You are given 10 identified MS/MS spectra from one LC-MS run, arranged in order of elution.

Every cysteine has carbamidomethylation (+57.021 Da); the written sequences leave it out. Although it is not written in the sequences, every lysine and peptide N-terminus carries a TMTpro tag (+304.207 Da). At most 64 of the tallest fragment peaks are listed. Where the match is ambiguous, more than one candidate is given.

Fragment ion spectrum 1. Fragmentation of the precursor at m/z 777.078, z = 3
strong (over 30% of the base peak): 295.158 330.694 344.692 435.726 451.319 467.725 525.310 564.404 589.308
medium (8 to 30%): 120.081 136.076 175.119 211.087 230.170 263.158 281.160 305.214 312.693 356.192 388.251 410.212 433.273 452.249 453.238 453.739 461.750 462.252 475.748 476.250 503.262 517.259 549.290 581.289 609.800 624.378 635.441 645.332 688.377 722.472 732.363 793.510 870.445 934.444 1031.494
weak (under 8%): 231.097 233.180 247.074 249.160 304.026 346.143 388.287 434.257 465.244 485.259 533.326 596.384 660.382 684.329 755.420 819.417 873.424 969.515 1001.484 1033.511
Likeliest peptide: M[Oxidation]HVMDVQGSTEASAIK isolated at M+1, very strong
Explained intensity: 59%; Backbone bonds with an ion: 13 of 15
Annotation:
internal-TE	231.10
internal-MD	247.07
b_2^2	295.16
intact tag	305.21
b_3^2	344.69
internal-VMD	346.14
y_5-H2O^2	388.25
b_4^2	410.21
y_1	451.32
b_1	452.25
b_5^2	467.73
b_6^2	517.26
b_2-CH4SO	525.31
y_2	564.40
b_7^2	581.29
b_2	589.31
b_8^2	609.80
b_3-CH4SO	624.38
y_3	635.44
a_3	660.38
b_3	688.38
y_4	722.47
b_4-CH4SO	755.42
y_5	793.51
b_4	819.42
b_5-CH4SO	870.45
b_5	934.44
b_6-CH4SO	969.52
b_6	1033.51

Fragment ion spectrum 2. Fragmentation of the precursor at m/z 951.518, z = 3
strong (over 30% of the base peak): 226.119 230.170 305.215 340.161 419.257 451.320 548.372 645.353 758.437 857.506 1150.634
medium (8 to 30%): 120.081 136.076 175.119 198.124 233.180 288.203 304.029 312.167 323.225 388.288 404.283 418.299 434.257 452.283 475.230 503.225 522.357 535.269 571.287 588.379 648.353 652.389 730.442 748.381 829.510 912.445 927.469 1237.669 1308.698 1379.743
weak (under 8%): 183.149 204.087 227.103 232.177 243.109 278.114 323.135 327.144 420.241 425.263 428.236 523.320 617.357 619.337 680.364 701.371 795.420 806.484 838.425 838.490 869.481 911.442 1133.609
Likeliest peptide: NPELVPQNYIAASPSQSVVQHLR isolated at M+1, very strong
Explained intensity: 59%; Backbone bonds with an ion: 13 of 22
Annotation:
Imm-Y	136.08
y_1	175.12
internal-PQ-CO	198.12
internal-PQ	226.12
internal-PE	227.10
internal-QN	243.11
internal-NY	278.11
y_2	288.20
intact tag	305.22
internal-PQN	340.16
b_1	419.26
y_3	425.26
internal-PQNY	503.23
a_3	617.36
y_11^2	619.34
b_3	645.35
y_5	652.39
a_4	730.44
b_4	758.44
a_5	829.51
y_7	838.49
b_5	857.51
y_10-NH3	1133.61
y_10	1150.63
y_11	1237.67
y_12	1308.70
y_13	1379.74

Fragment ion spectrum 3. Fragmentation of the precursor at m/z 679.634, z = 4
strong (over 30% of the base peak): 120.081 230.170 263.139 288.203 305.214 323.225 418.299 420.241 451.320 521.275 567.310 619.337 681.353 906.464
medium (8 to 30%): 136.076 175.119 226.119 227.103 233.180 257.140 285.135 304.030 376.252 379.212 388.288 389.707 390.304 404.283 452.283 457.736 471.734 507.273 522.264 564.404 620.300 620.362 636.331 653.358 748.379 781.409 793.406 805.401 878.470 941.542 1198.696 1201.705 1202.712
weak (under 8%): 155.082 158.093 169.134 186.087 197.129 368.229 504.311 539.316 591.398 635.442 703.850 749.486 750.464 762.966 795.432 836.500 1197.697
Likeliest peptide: DFNPQHFLDDKGQLK isolated at M+1, very strong
Explained intensity: 40%; Backbone bonds with an ion: 10 of 14
Annotation:
Imm-F	120.08
intact tag	305.21
b_1	420.24
y_1	451.32
b_6^2	522.26
a_2	539.32
y_2	564.40
b_2	567.31
y_5^2	591.40
a_3	653.36
b_3	681.35
y_4	749.49
y_8^2	762.97
y_9^2	836.50
a_5	878.47
b_5	906.46

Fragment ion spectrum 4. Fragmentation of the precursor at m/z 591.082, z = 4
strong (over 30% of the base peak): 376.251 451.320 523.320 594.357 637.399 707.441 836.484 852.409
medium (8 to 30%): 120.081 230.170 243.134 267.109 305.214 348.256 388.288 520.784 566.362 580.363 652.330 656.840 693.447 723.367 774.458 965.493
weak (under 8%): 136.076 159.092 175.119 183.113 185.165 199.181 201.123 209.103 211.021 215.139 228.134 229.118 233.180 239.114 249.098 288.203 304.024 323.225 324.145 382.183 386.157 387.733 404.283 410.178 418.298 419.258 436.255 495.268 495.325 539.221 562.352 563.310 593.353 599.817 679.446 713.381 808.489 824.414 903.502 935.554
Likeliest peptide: AFALEVINSAHEHWK isolated at M+1, very strong
Explained intensity: 67%; Backbone bonds with an ion: 13 of 14
Annotation:
Imm-F	120.08
Imm-W	159.09
internal-EV-CO	201.12
internal-AH	209.10
internal-LE-CO	215.14
internal-IN	228.13
internal-EV	229.12
internal-HE-CO	239.11
internal-LE	243.13
internal-HE-H2O	249.10
internal-HE	267.11
intact tag	305.21
internal-HW	324.15
a_1	348.26
b_1	376.25
y_3^2	387.73
internal-NSAH	410.18
y_1	451.32
a_2	495.33
y_5^2	520.78
b_2	523.32
a_3	566.36
b_3	594.36
y_7^2	599.82
y_2	637.40
y_8^2	656.84
a_4	679.45
b_4	707.44
y_9^2	713.38
y_3	774.46
a_5	808.49
b_5	836.48
y_4	903.50
b_6	935.55

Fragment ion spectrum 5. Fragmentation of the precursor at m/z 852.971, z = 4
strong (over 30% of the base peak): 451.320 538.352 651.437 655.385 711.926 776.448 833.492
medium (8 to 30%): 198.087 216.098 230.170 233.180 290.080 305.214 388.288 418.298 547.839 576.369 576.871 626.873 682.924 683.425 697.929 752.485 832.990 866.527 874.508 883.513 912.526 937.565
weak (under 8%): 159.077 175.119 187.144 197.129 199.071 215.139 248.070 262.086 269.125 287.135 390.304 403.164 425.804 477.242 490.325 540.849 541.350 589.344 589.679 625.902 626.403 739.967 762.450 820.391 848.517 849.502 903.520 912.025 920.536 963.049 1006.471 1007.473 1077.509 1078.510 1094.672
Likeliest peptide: IKEDGTGIELTGTGSCEIANTLSK isolated at M+2, very strong
Explained intensity: 76%; Backbone bonds with an ion: 17 of 23
Annotation:
internal-GT	159.08
internal-LT-CO	187.14
internal-LT-H2O	197.13
internal-NT-H2O	198.09
internal-LT	215.14
internal-NT	216.10
internal-SC	248.07
internal-CE-CO	262.09
internal-ANT-H2O	269.13
internal-ANT	287.14
internal-CE	290.08
intact tag	305.21
a_1	390.30
internal-CEI	403.16
b_1	418.30
b_2^2	425.80
y_1	451.32
b_3^2	490.33
y_2	538.35
b_4^2	547.84
b_6^2	626.87
y_3	651.44
b_7^2	655.39
b_8^2	711.93
y_4	752.49
b_9^2	776.45
b_10^2	832.99
b_10^2 M+1	833.49
y_5-H2O	848.52
y_5-NH3	849.50
y_5	866.53
b_11-H2O^2	874.51
b_11^2	883.51
b_12^2	912.03
b_12^2 M+1	912.53
y_6-NH3	920.54
y_6	937.57
b_4	1094.67

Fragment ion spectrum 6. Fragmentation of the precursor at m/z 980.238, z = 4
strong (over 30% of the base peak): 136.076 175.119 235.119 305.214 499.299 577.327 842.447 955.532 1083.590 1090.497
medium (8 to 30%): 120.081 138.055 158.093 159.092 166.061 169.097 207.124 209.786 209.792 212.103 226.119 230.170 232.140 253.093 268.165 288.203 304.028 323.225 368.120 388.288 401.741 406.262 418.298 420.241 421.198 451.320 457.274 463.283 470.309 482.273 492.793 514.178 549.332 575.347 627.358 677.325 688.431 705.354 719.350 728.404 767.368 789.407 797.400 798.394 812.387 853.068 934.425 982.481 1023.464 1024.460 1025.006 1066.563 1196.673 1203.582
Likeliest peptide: TGNPN[Deamidated]GEDLPHWPVLDHDEQYLQLNTQPAVGR isolated at M+2, strong
Explained intensity: 71%; Backbone bonds with an ion: 19 of 31
Annotation:
Imm-Y	136.08
y_1-NH3	158.09
Imm-W	159.09
internal-PA	169.10
y_1	175.12
internal-PH-CO	207.12
internal-NP	212.10
internal-QP	226.12
y_2	232.14
internal-PH	235.12
internal-DH	253.09
internal-PAV	268.17
intact tag	305.21
internal-DHD	368.12
b_1	406.26
internal-PHW	421.20
b_2	463.28
y_5-NH3	482.27
y_5	499.30
internal-PN[Deamidated]GED	514.18
a_3	549.33
b_3	577.33
y_6	627.36
internal-PVLDHD	677.33
b_11^2	719.35
y_7	728.40
b_18^3	767.37
b_5	789.41
b_12^2	812.39
y_8	842.45
b_20^3	853.07
y_9	955.53
y_10-NH3	1066.56
y_10	1083.59
b_8	1090.50
y_11	1196.67
b_9	1203.58

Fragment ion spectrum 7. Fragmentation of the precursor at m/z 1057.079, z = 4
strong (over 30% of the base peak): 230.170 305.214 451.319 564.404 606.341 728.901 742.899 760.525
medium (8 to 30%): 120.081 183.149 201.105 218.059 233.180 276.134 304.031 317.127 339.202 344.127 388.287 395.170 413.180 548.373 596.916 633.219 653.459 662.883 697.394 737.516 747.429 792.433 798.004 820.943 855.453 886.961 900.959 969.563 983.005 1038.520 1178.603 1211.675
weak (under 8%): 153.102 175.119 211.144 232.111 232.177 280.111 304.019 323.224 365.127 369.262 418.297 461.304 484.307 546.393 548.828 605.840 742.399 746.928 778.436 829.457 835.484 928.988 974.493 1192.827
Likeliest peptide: KTEEDLCVGCFQPIPMDSSDLKPVLK isolated at M+2, very strong
Explained intensity: 66%; Backbone bonds with an ion: 18 of 25
Annotation:
Imm-F	120.08
internal-PI-CO	183.15
internal-PI	211.14
internal-GC	218.06
internal-FQ	276.13
intact tag	305.21
internal-CVG	317.13
internal-QPI	339.20
internal-PMD	344.13
internal-GCF	365.13
b_1^2	369.26
y_1	451.32
b_3^2	484.31
y_2-H2O	546.39
b_4^2	548.83
y_2	564.40
y_5^2	596.92
b_5^2	606.34
internal-PMDSSD	633.22
y_6^2	653.46
b_6^2	662.88
b_1	737.52
b_7^2	742.90
y_4	760.53
b_8^2	792.43
y_9^2	798.00
b_9^2	820.94
b_10^2	900.96
y_12^2	969.56
b_11^2	974.49
b_12^2	1038.52
y_5	1192.83
b_5	1211.68

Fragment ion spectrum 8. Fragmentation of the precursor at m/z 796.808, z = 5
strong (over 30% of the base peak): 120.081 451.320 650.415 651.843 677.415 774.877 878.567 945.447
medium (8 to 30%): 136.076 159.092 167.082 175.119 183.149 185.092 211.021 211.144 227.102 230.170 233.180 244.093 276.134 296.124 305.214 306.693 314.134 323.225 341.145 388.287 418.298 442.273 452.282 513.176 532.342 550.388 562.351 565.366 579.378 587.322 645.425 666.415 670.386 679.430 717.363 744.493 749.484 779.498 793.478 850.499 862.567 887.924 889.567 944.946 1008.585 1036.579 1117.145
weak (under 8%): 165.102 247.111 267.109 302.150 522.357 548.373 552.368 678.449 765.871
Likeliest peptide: FILDGWHEMDPENPLFQPSPSM[Oxidation]NNLVAQK isolated at M+1, strong
Explained intensity: 66%; Backbone bonds with an ion: 17 of 28
Annotation:
Imm-F	120.08
Imm-W	159.09
internal-PS-H2O	167.08
internal-PL-CO	183.15
internal-PS	185.09
internal-PL	211.14
internal-PE	227.10
internal-EN	244.09
internal-HE	267.11
internal-FQ	276.13
intact tag	305.21
internal-PEN	341.15
y_1	451.32
b_1	452.28
internal-HEMD	513.18
y_2-NH3	562.35
b_2	565.37
y_2	579.38
b_7^2	587.32
y_3	650.42
b_8^2	651.84
b_3	678.45
b_9^2	717.36
y_4	749.48
b_10-H2O^2	765.87
b_10^2	774.88
b_4	793.48
b_5	850.50
y_5	862.57
b_12^2	887.92
b_13^2	944.95
b_13^2 M+1	945.45
a_6	1008.59
b_6	1036.58

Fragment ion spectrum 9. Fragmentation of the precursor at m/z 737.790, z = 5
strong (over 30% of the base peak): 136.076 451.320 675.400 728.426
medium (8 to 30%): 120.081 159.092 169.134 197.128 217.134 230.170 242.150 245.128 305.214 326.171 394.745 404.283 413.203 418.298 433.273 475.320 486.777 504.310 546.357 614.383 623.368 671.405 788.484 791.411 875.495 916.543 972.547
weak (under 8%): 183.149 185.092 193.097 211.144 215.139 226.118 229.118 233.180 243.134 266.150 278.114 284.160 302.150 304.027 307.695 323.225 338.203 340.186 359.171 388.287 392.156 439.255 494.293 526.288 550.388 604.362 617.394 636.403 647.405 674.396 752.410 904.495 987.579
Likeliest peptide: VAAELQAGTCYINNYNVSPVELPFGGYK isolated at M+2, strong
Explained intensity: 79%; Backbone bonds with an ion: 13 of 27
Annotation:
Imm-F	120.08
Imm-Y	136.08
internal-PV-CO	169.13
internal-LP-CO	183.15
internal-SP	185.09
internal-PV	197.13
internal-LP	211.14
internal-EL-CO	215.14
internal-PF-CO	217.13
internal-VE	229.12
internal-LQ	242.15
internal-EL	243.13
internal-PF	245.13
internal-VSP-H2O	266.15
internal-NY	278.11
internal-VSP	284.16
internal-PFG	302.15
intact tag	305.21
y_2^2	307.70
internal-PVE	326.17
internal-ELP	340.19
internal-PFGG	359.17
internal-NNY	392.16
b_1	404.28
internal-SPVE	413.20
internal-PVEL	439.26
y_1	451.32
b_2	475.32
y_6^2	486.78
b_3	546.36
y_2	614.38
a_4	647.41
y_3	671.41
b_4	675.40
y_4	728.43
b_5	788.48
y_5	875.50
b_6	916.54
y_6	972.55
b_7	987.58

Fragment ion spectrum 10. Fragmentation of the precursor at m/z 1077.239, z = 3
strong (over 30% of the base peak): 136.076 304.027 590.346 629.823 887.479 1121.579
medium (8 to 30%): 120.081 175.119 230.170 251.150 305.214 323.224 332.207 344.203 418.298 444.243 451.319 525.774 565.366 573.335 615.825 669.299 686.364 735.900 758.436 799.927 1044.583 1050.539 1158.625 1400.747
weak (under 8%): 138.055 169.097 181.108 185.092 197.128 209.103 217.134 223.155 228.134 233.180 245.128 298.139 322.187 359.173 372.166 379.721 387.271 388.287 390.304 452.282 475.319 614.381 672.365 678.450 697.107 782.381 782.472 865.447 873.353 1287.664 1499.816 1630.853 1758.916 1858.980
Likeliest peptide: LGDPAEYAHLVQMVIENPFLNGEVIR isolated at M+1, very strong
Explained intensity: 73%; Backbone bonds with an ion: 19 of 25
Annotation:
Imm-F	120.08
Imm-Y	136.08
internal-PA	169.10
y_1	175.12
internal-AH-CO	181.11
internal-AH	209.10
internal-PF-CO	217.13
internal-HL-CO	223.16
internal-VQ	228.13
internal-PF	245.13
internal-HL	251.15
internal-PAE	298.14
intact tag	305.21
internal-AHL	322.19
internal-VQM	359.17
internal-YAH	372.17
y_3	387.27
a_1	390.30
b_1	418.30
b_2	475.32
y_5	573.34
b_3	590.35
b_9^2	629.82
internal-PAEYAH	669.30
b_10^2	686.36
b_11^2	735.90
b_5	758.44
b_12^2	799.93
b_13^2	865.45
b_6	887.48
y_9	1044.58
b_7	1050.54
b_8	1121.58
y_10	1158.63
y_11	1287.66
y_12	1400.75
y_13	1499.82
y_14	1630.85
y_15	1758.92

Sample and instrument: Taxonomy: Rattus norvegicus. Recorded for this sample: strain: Wistar (RjHan:WI), male; material: liver; fraction: 2. Protein digestion was performed with trypsin. Acquisition: HCD on Q Exactive HF.